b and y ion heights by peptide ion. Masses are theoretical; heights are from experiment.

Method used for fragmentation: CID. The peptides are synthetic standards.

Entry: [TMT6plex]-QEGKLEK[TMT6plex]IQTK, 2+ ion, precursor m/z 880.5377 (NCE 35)
248.160 1 y2
358.229 3 b1
376.219 64 y3
393.240 1 b5^2+
457.761 1 b6^2+
487.271 15 b2
488.305 4 y6^2+
489.303 5 y4
544.293 26 b3
544.847 32 y7^2+
608.895 1 y8^2+
637.406 2 y9^2+
672.388 4 b4
692.932 4 b8^2+
701.927 3 y10^2+
756.961 9 b9^2+
785.472 100 b5
807.485 5 b10^2+
846.561 13 y5
914.514 2 b6
975.604 33 y6
1088.688 1 y7
1216.783 37 y8
1271.772 3 b7
1273.804 1 y9
1384.856 53 b8
1402.847 10 y10
1512.915 13 b9

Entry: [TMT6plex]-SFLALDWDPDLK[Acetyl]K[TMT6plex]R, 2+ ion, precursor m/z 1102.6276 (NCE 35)
464.271 4 b2
577.355 8 b3
648.392 11 b4
664.880 2 y8^2+
702.482 1 y3
761.476 7 b5
814.454 2 y11^2+
815.566 29 y4
870.996 2 y12^2+
876.503 40 b6
930.593 1 y5
944.530 1 y13^2+
1015.572 2 b13^2+
1027.646 100 y6
1062.582 5 b7
1142.673 3 y7
1177.609 70 b8
1328.752 21 y8
1389.689 10 b10
1443.779 5 y9
1556.863 3 y10
1627.901 2 y11
1740.985 1 y12

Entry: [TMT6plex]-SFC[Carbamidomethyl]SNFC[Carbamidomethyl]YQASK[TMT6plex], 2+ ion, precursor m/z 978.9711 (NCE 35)
317.202 11 b1
376.276 51 y1
463.308 50 y2
464.271 26 b2
534.345 51 y3
623.808 2 y8^2+
624.301 25 b3
662.403 33 y4
711.333 21 b4
825.467 100 y5
972.445 4 b6
985.497 25 y6
1132.475 71 b7
1246.609 26 y8
1295.539 32 b8
1333.641 49 y9
1423.597 64 b9
1493.672 57 y10
1494.634 74 b10
1581.666 24 b11
1640.740 28 y11

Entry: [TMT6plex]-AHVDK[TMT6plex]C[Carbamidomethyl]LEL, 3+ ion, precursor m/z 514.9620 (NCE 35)
326.684 27 b4^2+
438.266 40 b2
505.313 33 b5^2+
553.310 7 y7^2+
585.329 53 b6^2+
641.871 100 b7^2+
706.392 40 b8^2+

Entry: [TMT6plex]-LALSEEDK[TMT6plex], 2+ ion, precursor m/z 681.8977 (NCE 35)
343.254 30 b1
375.198 4 y4^2+
376.276 92 y1
414.291 41 b2
418.714 1 y5^2+
475.256 2 y6^2+
491.303 16 y2
527.375 35 b3
614.407 14 b4
620.345 21 y3
743.450 22 b5
749.388 13 y4
836.420 50 y5
872.493 18 b6
949.504 31 y6
987.520 100 b7
1020.541 49 y7

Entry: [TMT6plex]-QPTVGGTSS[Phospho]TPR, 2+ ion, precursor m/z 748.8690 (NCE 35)
272.172 46 y2
358.229 100 b1
364.652 2 y6^2+
373.219 51 y3
393.163 1 y7^2+
421.674 6 y8^2+
455.282 2 b2
471.208 6 y9^2+
521.732 6 y10^2+
540.218 3 y4
556.329 10 b3
570.258 9 y11^2+
627.250 12 y5
655.398 69 b4
712.419 47 b5
728.297 21 y6
769.441 18 b6
785.319 6 y7
842.340 22 y8
870.488 15 b7
941.409 9 y9
957.520 6 b8
1042.456 39 y10
1124.519 4 b9
1139.509 77 y11
1225.566 10 b10
1322.619 7 b11

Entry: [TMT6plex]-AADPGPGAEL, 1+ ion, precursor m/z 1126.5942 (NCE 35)
372.244 5 b2
389.203 1 y4
486.256 13 y5
487.271 100 b3
543.277 2 y6
584.324 2 b4
640.330 72 y7
641.346 12 b5
755.357 6 y8
795.420 4 b7
826.394 1 y9
866.457 12 b8
995.500 26 b9